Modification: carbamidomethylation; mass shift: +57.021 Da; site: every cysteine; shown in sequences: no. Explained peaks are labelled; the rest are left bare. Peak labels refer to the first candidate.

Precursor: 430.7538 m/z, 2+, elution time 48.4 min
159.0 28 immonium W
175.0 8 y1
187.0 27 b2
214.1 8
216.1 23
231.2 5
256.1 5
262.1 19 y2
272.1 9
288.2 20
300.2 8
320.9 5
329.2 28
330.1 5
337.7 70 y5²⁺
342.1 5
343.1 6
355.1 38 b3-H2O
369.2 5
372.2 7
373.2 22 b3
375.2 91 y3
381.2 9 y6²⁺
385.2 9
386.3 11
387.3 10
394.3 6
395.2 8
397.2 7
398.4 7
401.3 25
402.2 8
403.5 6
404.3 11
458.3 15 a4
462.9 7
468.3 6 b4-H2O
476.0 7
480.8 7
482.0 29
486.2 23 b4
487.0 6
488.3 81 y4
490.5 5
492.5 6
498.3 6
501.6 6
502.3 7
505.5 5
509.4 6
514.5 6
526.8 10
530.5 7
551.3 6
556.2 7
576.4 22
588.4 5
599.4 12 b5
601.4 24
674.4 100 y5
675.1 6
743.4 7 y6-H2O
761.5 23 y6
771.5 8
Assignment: VSWIISR
Confidence in the match: secure, 98%
Modified residues: none; Chemical formula: C40H65N11O10; Monoisotopic mass: 859.4916 Da; Explained intensity: 57%; Observed mass: 859.493 Da; Order taken from the database: none

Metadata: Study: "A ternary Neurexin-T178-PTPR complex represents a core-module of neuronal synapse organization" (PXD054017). Species in the dataset: Mus musculus and Rattus norvegicus. Sample details: material: brain membrane fraction; treatment: affinity purification with anti-NRX1-3; method: Orbitrap Elite, CID top10. Protease used: trypsin. Dissociation method: CID. Fragment tolerance: 0.5 m/z.